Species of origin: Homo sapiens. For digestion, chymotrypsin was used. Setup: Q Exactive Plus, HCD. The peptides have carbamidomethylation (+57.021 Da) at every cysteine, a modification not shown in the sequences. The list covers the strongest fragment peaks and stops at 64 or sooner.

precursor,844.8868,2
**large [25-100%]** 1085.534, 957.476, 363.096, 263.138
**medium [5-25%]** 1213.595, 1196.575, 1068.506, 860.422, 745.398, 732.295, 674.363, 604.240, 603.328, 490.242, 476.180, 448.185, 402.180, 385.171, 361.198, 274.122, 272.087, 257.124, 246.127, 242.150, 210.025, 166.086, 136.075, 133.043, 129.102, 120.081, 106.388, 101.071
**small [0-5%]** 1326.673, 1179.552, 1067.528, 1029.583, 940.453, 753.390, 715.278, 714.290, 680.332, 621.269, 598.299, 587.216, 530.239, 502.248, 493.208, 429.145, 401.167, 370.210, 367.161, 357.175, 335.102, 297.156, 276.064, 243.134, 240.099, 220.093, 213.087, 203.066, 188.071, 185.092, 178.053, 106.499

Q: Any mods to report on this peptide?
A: Modifications to report: none.

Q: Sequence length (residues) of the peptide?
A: It has 14 residues.

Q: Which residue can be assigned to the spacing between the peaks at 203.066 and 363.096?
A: The residue matching the gap of 160.030 is cysteine (C) with carbamidomethylation, residue mass 160.031.

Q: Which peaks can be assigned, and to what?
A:
361.198 y2 +RW
490.242 y3 +E
603.328 y4 +L
674.363 y5 +A
745.398 y6 +A
860.422 y7 +D
957.476 y8 +P
1085.534 y9 +Q
1213.595 y10 +Q
1326.673 y11 +L
203.066 b2 +SD
363.096 b3 +C
476.180 b4 +L
604.240 b5 +Q
732.295 b6 +Q
940.453 y8-NH3
1067.528 y9-H2O
1068.506 y9-NH3
1196.575 y10-NH3
598.299 y10-H2O²⁺
587.216 b5-NH3
714.290 b6-H2O
715.278 b6-NH3
335.102 a3
448.185 a4
185.092 PD-CO internal
213.087 PD internal
242.150 LQ internal
243.134 LE internal
246.127 CL-CO internal
257.124 QQ internal
274.122 CL internal
276.064 DC internal
370.210 LQQ internal
402.180 CLQ internal
530.239 CLQQ internal
101.071 immonium Q
133.043 immonium C(cam)

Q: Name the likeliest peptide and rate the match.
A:
#1 SDCLQQPDAALERW - near certain